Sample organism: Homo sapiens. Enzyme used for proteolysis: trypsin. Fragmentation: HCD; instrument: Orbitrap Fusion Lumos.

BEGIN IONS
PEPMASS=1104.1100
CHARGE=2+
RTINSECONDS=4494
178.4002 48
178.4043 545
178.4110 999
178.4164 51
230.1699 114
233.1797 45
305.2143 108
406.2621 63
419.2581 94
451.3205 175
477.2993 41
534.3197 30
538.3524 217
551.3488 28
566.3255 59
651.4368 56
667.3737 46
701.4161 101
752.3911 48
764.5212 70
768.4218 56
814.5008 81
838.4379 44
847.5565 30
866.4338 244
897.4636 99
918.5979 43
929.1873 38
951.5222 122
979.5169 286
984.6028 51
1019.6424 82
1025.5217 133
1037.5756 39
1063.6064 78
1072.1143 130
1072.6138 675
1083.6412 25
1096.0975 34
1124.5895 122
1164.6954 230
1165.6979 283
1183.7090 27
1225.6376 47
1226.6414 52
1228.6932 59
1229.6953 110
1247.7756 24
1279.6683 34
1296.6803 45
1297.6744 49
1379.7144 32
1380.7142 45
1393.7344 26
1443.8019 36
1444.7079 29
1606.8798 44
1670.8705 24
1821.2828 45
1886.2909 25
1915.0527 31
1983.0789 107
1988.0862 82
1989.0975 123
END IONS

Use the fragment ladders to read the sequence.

Charge 2+ and m/z 1104.1100 put the neutral mass of the precursor at 2206.205 Da.

The y ions, taken from the C-terminus, build up from water plus a proton (19.018):
y1 451.3205: +432.3027 = K(+304.21)
y2 538.3524: +87.0319 = S
y3 651.4368: +113.0844 = L/I
y4 764.5212: +113.0844 = L/I
y ion 1083.6412: +319.1200 = an unassigned stretch
Last y ion to whole peptide (MH+): 1123.57 = an unassigned stretch

b ions in order from the N-terminus, measured from a proton (1.007):
b1 419.2581: +418.2508 = N with the terminal +304.21
b2 566.3255: +147.0674 = F
b3 667.3737: +101.0482 = T
b4 768.4218: +101.0481 = T
b5 897.4636: +129.0418 = E
b6 1025.5217: +128.0581 = Q
b7 1124.5895: +99.0678 = V
b8 1225.6376: +101.0481 = T
b9 1296.6803: +71.0427 = A

Joining the ladders at b 1296.6803 and y 764.5212: 147.02 = M(+15.99)

The matching sequence is [TMTpro]-NFTTEQVTAM[Oxidation]LLSK[TMTpro], which has a calculated mass of 2206.216 Da. Note that the steps do not separate L from I.

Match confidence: probable
Peak identities: y1 at 451.3205; y2 at 538.3524; y3 at 651.4368; y4 at 764.5212; y7 at 1083.6412; b1 at 419.2581; b2 at 566.3255; b3 at 667.3737; b4 at 768.4218; b5 at 897.4636; b6 at 1025.5217; b7 at 1124.5895; b8 at 1225.6376; b9 at 1296.6803; y5-64 at 847.5565; y6-64 at 918.5979; y7-64 at 1019.6424; y8-18 at 1164.6954; b10-64 at 1379.7144; precursor-64(2+) at 1072.1143; intact tag at 305.2143; y8-18 M+1 at 1165.6979; b8 M+1 at 1226.6414; b9 M+1 at 1297.6744; b10-64 M+1 at 1380.7142